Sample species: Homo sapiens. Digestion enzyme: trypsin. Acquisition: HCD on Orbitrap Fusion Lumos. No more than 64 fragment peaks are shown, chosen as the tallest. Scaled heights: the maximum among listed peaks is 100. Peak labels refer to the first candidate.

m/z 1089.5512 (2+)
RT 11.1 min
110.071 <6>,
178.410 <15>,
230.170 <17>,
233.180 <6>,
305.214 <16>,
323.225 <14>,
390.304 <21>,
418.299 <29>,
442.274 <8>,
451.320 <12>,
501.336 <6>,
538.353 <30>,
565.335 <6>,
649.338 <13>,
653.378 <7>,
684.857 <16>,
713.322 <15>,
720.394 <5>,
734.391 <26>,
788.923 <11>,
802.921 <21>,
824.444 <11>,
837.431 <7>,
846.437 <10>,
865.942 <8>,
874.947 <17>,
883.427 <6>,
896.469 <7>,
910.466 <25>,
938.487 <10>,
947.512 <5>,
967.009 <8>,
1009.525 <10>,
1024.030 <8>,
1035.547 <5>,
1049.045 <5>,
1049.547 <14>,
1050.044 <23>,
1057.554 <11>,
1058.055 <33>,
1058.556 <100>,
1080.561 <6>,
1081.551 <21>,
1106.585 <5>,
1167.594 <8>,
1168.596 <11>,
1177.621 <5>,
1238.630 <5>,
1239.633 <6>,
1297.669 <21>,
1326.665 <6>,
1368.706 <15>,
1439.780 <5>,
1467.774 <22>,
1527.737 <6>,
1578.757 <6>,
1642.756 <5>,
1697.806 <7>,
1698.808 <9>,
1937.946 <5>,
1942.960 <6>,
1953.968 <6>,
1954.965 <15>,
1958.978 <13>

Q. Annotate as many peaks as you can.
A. 451.320 [y1 +K[TMTpro]] | 538.353 [y2 +S] | 653.378 [y3 +D] | 824.444 [y5 +GN] | 938.487 [y6 +N] | 1009.525 [y7 +A] | 1080.561 [y8 +A] | 1167.594 [y9 +S] | 1238.630 [y10 +A] | 418.299 [b1 +[TMTpro]-I] | 565.335 [b2 +M[Oxidation]] | 501.336 [b2-CH4SO] | 947.512 [b7-CH4SO] | 390.304 [a1] | 1057.554 [precursor-CH4SO++] | 305.214 [tag ion] | 1168.596 [y9 isotope] | 1239.633 [y10 isotope]

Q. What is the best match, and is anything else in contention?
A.
- [TMTpro]-IM[Oxidation]SSNSASAANGNDSK[TMTpro] - 0.99

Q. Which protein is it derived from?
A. Polypyrimidine tract-binding protein 1 (PTBP1, P26599), residues 30 to 45.

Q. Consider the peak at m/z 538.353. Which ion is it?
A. The ion at m/z 538.353 is y2, corresponding to the last 2 residues (SK), charge 1+.

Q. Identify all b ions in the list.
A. b1 and b2.

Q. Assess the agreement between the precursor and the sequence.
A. theoretical_mz=1089.5513; error=-0.1 ppm.